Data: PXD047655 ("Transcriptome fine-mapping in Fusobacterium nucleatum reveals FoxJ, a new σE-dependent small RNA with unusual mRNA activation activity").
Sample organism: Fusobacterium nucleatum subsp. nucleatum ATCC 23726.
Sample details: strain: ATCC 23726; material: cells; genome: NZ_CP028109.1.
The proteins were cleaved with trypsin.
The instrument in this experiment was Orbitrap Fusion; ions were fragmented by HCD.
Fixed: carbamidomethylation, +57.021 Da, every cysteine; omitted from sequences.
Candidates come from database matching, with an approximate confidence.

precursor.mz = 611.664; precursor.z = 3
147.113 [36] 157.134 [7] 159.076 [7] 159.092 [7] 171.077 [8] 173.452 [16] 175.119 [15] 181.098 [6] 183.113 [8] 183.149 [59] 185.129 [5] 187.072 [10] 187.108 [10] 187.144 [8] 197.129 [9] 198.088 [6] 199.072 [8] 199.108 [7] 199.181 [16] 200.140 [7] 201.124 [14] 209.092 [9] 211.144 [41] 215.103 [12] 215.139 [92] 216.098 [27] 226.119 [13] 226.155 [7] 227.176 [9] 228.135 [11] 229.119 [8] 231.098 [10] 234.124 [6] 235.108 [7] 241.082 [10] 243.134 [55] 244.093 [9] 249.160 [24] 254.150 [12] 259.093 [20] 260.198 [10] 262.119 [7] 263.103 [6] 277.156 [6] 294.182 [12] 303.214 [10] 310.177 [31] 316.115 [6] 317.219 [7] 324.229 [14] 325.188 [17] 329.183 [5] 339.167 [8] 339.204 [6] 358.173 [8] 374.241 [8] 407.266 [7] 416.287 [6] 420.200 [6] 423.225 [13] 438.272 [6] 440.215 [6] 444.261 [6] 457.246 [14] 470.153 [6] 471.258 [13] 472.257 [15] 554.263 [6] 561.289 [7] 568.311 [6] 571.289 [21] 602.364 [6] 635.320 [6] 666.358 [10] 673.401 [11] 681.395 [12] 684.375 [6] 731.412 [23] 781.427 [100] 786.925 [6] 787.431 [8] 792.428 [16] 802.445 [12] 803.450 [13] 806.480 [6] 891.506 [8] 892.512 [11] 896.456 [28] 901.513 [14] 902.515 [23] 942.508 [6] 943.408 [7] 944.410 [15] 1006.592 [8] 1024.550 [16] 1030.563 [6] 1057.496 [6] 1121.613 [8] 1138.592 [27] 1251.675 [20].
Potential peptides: {"IEEPILNKDPLNFYK": "confident"}
Explained intensity: 43%
Backbone bonds with an ion: 12 of 14
Protein match: Ribosomal protein L11 methyltransferase (prmA, Q8R6G7)
Residues: 38-52
Taxon: Fusobacterium nucleatum
Precursor neutral mass: 1831.970 Da
Order taken from the database: I1-E2, P4-I5
Peak annotations: y1 147.113, a2 215.139, b2 243.134, y2 310.177, int PIL 324.229, int PLN 325.188, int NKD 358.173, int PILN 438.272, y3-NH3 440.215, y3 457.246, int LNKD 471.258, int PLNF 472.257, y4-NH3 554.263, y9-NH3++ 561.289, y4 571.289, int PLNFY 635.320, int PILNKD 681.395, y5 684.375, y12++ 731.412, y6 781.427, y13-H2O++ 786.925, y13-H2O++ isotope 787.431, y7 896.456, y8 1024.550, y9 1138.592, y10 1251.675